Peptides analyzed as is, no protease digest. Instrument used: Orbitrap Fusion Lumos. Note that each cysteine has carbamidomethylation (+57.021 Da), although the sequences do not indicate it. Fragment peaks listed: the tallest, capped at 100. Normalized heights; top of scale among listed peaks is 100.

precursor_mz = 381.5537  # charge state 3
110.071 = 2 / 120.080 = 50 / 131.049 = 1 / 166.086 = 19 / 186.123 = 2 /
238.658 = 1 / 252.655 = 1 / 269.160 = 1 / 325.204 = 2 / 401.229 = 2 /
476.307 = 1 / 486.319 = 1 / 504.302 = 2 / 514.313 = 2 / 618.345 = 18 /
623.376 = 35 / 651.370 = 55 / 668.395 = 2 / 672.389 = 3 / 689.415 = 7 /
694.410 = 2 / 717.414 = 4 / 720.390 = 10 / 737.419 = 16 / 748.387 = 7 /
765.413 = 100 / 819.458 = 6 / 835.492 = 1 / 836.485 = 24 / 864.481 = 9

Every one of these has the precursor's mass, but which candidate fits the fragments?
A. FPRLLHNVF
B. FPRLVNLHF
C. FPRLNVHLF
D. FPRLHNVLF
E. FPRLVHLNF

D
Matched b and y ions: 3 for A, 3 for B, 4 for C, 6 for D and 3 for E.

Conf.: firm
Assigned peaks: 765.413 = b6, 651.370 = b5, 120.080 = imm F, 623.376 = a5, 836.485 = a7, 166.086 = y1, 618.345 = internal PRLHN, 737.419 = a6, 864.481 = b7, 748.387 = b6-NH3, 717.414 = internal PRLHNV, 504.302 = internal PRLH, 514.313 = b4, 401.229 = b3, 110.071 = imm H, 486.319 = a4